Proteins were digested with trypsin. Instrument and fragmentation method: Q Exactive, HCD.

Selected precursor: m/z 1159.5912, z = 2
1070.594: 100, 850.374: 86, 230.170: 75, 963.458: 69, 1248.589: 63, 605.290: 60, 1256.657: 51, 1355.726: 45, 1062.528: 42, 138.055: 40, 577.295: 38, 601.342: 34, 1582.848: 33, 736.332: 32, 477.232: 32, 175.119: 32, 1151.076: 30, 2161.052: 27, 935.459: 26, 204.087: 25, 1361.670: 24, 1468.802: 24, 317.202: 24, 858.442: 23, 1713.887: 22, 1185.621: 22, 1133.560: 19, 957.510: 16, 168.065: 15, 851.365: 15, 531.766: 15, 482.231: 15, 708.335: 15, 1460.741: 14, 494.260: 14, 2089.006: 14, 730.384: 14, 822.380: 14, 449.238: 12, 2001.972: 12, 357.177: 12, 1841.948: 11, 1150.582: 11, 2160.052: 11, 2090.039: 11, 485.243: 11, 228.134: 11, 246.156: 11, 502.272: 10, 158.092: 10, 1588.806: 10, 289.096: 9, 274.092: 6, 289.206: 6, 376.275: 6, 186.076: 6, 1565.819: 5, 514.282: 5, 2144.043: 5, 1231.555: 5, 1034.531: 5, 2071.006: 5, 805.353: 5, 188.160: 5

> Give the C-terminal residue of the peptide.
Arginine, symbol R.

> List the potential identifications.
- (+229.16)-SC(+57.02)QMNLVADLVQEVQQAR [99%]

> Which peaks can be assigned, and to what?
158.092 → y1-17
175.119 → y1
228.134 → internal NL
230.170 → cleaved tag
246.156 → y2
289.096 → internal C(+57.02)Q
289.206 → a1
317.202 → b1
357.177 → internal VQE
449.238 → a2
477.232 → b2
485.243 → y4-17
502.272 → y4
577.295 → a3
601.342 → y5
605.290 → b3
708.335 → a4
730.384 → y6
736.332 → b4
822.380 → a5
850.374 → b5
858.442 → y7
935.459 → a6
957.510 → y8
963.458 → b6
1034.531 → a7
1062.528 → b7
1070.594 → y9
1133.560 → b8
1150.582 → p-18^2
1151.076 → p-17^2
1185.621 → y10
1231.555 → b9-17
1248.589 → b9
1256.657 → y11
1355.726 → y12
1361.670 → b10
1460.741 → b11
1468.802 → y13
1565.819 → y14-17
1582.848 → y14
1588.806 → b12
1713.887 → y15
1841.948 → y16
2001.972 → y17

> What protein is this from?
FAS-associated death domain protein (FADD, Q13158), residues 167 to 184.

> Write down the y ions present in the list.
y1, y2, y4, y5, y6, y7, y8, y9, y10, y11, y12, y13, y14, y15, y16 and y17.